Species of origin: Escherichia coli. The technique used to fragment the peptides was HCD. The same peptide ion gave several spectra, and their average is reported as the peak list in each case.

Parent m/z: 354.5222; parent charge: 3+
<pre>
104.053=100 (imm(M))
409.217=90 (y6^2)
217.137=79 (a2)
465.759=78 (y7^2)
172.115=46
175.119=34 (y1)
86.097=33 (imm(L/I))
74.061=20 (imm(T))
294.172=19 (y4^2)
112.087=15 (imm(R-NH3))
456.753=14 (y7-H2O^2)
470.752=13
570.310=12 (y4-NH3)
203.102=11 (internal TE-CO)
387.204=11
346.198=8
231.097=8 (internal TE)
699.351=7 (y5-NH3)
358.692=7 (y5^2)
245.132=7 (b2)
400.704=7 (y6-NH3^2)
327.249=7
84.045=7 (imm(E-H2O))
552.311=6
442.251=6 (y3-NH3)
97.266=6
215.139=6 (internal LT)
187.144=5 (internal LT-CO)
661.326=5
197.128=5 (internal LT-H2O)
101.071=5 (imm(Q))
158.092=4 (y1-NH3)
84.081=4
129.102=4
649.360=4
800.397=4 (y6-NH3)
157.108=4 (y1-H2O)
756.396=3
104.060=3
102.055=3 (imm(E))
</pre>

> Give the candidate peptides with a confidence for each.
1) MLTEQQRR [99%]

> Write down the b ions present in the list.
b2.

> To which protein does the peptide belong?
Histidine biosynthesis bifunctional protein HisIE (hisI, P06989), residues 1 to 8.

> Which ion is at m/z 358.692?
The ion y5^2 gives the peak at m/z 358.692; it corresponds to the last 5 residues (EQQRR), charge 2+.